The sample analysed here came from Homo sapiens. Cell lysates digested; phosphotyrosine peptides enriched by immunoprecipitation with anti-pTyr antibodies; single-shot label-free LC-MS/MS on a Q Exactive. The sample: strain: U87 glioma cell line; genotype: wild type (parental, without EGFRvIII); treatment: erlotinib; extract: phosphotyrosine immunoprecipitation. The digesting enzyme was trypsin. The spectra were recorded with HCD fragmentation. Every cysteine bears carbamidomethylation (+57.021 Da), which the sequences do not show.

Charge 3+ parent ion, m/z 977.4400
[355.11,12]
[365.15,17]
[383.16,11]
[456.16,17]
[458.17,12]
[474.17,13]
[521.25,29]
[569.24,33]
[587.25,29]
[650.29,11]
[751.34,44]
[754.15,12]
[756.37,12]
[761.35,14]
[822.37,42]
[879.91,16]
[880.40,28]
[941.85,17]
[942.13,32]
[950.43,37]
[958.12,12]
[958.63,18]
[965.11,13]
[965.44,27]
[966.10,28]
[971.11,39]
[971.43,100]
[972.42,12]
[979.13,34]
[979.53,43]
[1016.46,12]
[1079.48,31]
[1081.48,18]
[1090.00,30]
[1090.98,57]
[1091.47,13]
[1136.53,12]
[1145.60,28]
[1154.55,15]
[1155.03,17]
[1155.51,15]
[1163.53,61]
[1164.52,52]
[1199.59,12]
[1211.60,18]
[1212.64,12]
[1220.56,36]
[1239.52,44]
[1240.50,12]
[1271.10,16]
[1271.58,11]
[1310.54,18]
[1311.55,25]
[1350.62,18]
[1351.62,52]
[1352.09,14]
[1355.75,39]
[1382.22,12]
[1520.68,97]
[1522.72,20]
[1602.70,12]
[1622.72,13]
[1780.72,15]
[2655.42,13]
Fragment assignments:
* 521.25 = y4
* 650.29 = y5 +E
* 822.37 = y7 +AT
* 950.43 = y8 +Q
* 1079.48 = y9 +E
* 1239.52 = y10 +C
* 1310.54 = y11 +A
* 1520.68 = y13 +PL
* 879.91 = y15^2 +HT
* 1016.46 = y17^2 +SW
* 1163.53 = y19^2 +FF
* 1350.62 = y22^2 +CTL
* 751.34 = b6
* 1090.00 = b18^2
* 1155.03 = y19-17^2
* 474.17 = b4-17
* 587.25 = b5-17
* 880.40 = b7-18
* 1081.48 = b18-17^2
* 971.11 = parent-18^3
* 971.43 = parent-17^3
Match: QTCTLFFSWHTPLACEQATECSVR at M+1 (prob. 75%); alternatively Q(deam)TCTLFFSWHTPLACEQATECSVR (prob. 15%)
Source protein: Cation-independent mannose-6-phosphate receptor (IGF2R, P11717)
Protein positions: 1632-1655
Neutral mass: 2929.298 Da (M+1 peak)